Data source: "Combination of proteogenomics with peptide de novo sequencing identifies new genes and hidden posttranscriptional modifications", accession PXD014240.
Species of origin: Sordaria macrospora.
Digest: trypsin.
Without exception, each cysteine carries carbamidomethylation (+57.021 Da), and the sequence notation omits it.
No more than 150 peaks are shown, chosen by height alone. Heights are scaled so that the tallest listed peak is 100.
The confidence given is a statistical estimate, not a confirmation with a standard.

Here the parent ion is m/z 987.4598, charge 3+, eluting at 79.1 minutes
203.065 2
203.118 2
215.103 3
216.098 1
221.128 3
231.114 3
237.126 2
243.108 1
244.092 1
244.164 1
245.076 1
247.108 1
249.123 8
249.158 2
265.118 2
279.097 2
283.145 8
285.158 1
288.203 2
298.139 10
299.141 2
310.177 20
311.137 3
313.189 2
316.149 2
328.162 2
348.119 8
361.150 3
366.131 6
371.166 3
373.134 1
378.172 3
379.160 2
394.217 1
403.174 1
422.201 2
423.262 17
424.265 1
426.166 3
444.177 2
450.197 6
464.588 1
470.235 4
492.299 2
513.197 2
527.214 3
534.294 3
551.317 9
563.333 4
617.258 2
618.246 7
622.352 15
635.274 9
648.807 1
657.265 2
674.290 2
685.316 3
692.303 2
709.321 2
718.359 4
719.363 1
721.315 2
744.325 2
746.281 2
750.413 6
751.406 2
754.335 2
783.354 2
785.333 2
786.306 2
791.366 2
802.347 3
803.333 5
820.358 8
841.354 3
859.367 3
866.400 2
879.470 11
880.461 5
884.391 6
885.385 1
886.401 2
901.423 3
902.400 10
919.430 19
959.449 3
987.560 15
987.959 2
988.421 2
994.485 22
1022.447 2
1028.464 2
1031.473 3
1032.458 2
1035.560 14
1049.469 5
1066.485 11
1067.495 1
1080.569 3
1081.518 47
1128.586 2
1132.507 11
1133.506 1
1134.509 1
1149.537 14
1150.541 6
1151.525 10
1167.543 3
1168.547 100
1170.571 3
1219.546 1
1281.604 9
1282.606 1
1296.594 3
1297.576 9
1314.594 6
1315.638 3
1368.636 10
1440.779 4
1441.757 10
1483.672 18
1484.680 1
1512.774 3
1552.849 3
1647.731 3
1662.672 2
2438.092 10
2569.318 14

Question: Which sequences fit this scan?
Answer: YTNAGQGQVFTFYDSLSSDEQAQLYK
Est. probability: 0.99
Not ruled out: none in contention

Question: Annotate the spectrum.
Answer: y2 +YK 310.177; y3 +L 423.262; y4 +Q 551.317; y5 +A 622.352; y6 +Q 750.413; y7 +E 879.470; y8 +D 994.485; y9 +S 1081.518; y10 +S 1168.547; y12 +SL 1368.636; y13 +D 1483.672; b2 +YT 265.118; b3 +N 379.160; b4 +A 450.197; b6 +GQ 635.274; b7 +G 692.303; b8 +Q 820.358; b9 +V 919.430; b10 +F 1066.485; b11 +T 1167.543; b12 +F 1314.594; y4-NH3 534.294; y10-NH3 1151.525; b2-H2O 247.108; b3-H2O 361.150; b6-H2O 617.258; b6-NH3 618.246; b7-H2O 674.290; b8-H2O 802.347; b8-NH3 803.333; b9-H2O 901.423; b9-NH3 902.400; b10-NH3 1049.469; b11-H2O 1149.537; b12-H2O 1296.594; b12-NH3 1297.576; a2 237.126; a4 422.201; int. DS 203.065; int. TN 216.098; int. FT-CO 221.128; int. FT-H2O 231.114; int. NAG 243.108; int. DE 245.076; int. FT 249.123; int. YD 279.097; int. FY-CO 283.145; int. GQV 285.158; int. DSL-H2O 298.139; int. FY 311.137; int. AQL 313.189; int. DSL 316.149; int. QAQ 328.162; int. YDS-H2O 348.119; int. YDS 366.131; int. NAGQ 371.166; int. DEQ 373.134; int. FYD 426.166; int. FYDS 513.197; int. TFYD 527.214; int. DSL-H2O isotope 299.141; y3 isotope 424.265; b10 isotope 1067.495; b11-H2O isotope 1150.541; y13 isotope 1484.680

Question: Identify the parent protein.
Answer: UDP-N-acetylglucosamine diphosphorylase (SMACR_12608, A0A8S9A7S6), residues 20 to 45.

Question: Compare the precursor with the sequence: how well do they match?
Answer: The m/z calculates to 987.4577, so the error is +2.2 ppm.

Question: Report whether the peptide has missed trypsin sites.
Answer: Missed sites: 0.